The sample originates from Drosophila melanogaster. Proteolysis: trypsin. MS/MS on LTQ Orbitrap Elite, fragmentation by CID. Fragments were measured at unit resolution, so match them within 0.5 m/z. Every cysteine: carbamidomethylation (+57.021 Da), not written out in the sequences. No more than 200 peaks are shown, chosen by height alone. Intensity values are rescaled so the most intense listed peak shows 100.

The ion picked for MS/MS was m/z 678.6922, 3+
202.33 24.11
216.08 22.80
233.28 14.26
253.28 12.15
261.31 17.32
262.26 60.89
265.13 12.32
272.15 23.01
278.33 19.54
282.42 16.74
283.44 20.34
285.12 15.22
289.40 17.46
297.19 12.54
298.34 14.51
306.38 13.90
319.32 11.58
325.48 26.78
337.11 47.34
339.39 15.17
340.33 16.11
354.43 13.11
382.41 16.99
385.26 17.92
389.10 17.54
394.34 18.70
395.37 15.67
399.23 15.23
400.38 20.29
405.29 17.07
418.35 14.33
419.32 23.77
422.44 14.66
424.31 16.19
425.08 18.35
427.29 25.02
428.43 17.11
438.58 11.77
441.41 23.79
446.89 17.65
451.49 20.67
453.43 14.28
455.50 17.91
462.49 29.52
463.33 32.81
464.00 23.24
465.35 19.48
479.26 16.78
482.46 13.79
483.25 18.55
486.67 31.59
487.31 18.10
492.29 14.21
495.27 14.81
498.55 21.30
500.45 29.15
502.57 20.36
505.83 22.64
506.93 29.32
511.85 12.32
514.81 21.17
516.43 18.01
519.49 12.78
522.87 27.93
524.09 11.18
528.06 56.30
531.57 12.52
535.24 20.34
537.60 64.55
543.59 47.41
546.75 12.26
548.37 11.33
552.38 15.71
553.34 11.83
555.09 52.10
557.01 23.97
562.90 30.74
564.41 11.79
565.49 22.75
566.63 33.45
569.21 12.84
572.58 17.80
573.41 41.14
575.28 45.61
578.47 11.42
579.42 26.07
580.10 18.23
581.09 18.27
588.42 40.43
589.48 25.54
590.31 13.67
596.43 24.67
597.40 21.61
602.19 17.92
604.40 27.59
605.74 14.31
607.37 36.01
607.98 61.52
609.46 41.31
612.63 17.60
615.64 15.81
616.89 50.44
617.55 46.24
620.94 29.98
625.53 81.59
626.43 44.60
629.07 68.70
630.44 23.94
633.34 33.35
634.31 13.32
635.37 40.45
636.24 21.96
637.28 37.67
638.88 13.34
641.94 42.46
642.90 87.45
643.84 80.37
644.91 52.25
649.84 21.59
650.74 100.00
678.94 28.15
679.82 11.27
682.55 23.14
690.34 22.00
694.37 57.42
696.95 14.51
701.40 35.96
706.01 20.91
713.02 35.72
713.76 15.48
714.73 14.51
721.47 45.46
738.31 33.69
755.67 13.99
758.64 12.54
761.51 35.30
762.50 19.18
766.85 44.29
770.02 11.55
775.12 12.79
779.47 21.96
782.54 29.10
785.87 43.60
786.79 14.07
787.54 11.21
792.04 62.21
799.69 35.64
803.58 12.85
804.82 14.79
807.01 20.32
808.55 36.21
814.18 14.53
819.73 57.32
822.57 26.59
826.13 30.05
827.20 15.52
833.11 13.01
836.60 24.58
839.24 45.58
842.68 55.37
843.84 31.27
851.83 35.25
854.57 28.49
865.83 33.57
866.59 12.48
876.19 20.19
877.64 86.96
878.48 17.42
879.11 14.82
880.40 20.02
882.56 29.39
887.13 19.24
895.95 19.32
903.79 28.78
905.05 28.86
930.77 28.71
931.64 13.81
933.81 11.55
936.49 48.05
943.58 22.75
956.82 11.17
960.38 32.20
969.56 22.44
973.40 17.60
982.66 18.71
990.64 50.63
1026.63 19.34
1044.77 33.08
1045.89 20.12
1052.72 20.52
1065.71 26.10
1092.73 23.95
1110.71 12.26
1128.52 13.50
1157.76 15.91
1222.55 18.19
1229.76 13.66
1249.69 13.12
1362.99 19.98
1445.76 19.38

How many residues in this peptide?
Number of residues: 19.

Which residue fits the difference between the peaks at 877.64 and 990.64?
Spacing 113.00 -> leucine or isoleucine (L/I), residue mass 113.08.

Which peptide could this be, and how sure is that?
DRATFASQITTGIPIAESR, high, 99%

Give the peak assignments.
{"262.26": "y2", "272.15": "b2", "462.49": "y4", "522.87": "y10++", "575.28": "y5", "579.42": "y11++", "625.53": "b12++", "822.57": "b16++", "842.68": "y8", "843.84": "y8 M+1", "877.64": "b8", "878.48": "b8 M+1", "887.13": "b17++", "930.77": "b18++", "943.58": "y9", "960.38": "y18++", "990.64": "b9", "1044.77": "y10", "1045.89": "y10 M+1", "1157.76": "y11", "1249.69": "b12"}

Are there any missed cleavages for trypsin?
Count: 1. Location: after R2.